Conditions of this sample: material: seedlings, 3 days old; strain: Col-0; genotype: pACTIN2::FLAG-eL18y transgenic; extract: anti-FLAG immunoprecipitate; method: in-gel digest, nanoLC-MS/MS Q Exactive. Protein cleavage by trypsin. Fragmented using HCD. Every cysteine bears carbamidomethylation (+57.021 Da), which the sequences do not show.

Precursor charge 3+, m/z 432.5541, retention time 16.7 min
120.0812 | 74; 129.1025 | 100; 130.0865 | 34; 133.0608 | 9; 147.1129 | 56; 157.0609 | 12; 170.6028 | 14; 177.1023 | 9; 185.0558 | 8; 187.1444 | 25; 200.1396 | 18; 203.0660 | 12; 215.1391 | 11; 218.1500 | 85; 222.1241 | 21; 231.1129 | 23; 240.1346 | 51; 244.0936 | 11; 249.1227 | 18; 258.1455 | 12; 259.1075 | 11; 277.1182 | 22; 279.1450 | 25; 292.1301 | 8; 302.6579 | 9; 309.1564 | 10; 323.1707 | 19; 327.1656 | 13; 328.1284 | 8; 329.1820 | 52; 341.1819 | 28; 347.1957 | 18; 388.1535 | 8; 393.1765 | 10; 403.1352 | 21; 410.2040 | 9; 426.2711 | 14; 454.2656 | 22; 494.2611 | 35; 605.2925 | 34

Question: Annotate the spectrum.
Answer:
120.08 F immonium
129.10 y1-H2O
130.09 y1-NH3
147.11 y1
185.06 internal SD-H2O
187.14 internal TL-CO
200.14 y2-H2O
203.07 internal SD
215.14 internal TL
218.15 y2
240.13 b2-H2O
244.09 internal DQ
249.12 internal FE-CO
258.15 b2
259.11 internal FE-H2O
277.12 internal FE
302.66 y5-H2O++
329.18 y3-H2O
341.18 b3-H2O
347.20 y3
454.27 b4-H2O
494.26 y4
605.29 y5-NH3

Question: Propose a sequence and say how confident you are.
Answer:
  EKTLSDQFEAK, 0.99

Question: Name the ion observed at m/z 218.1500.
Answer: The ion y2 accounts for m/z 218.1500: the last 2 residues (AK), charge 1+.

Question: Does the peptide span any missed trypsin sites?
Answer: Missed cleavages: 1; C-terminal to K2.

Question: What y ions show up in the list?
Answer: y1, y2, y3 and y4.